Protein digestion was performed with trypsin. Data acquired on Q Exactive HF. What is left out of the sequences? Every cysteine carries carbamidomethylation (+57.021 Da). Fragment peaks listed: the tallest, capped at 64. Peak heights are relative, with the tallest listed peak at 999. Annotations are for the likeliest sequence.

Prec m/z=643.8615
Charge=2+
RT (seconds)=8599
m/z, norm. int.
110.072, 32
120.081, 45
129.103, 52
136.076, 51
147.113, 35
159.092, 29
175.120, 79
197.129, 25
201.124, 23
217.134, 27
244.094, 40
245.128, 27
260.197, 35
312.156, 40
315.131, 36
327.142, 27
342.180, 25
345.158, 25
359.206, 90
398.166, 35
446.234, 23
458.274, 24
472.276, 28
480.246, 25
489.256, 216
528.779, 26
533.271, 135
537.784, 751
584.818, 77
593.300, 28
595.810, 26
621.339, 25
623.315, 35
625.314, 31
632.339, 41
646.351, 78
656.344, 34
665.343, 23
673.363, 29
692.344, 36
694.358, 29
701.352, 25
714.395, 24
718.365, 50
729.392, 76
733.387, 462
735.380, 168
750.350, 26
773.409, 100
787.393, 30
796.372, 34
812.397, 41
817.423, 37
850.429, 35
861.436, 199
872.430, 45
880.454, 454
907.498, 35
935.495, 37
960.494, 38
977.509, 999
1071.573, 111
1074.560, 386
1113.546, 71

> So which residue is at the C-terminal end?
That is arginine (R).

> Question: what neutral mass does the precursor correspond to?
Computed: 1285.708 Da. Method: (m/z − 1.00728) × 2.

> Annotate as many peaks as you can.
120.081 = Imm-F, 175.120 = y1, 197.129 = internal-VP, 201.124 = internal-SL, 217.134 = internal-PF-28, 245.128 = internal-PF, 342.180 = internal-PPF, 446.234 = y4, 489.256 = y9^2+, 528.779 = y10-18^2+, 533.271 = y5, 537.784 = y10^2+, 646.351 = y6, 733.387 = y7, 880.454 = y8, 977.509 = y9, 1074.560 = y10

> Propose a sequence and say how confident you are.
LVPPFSLSAAER
Posterior probability: 0.99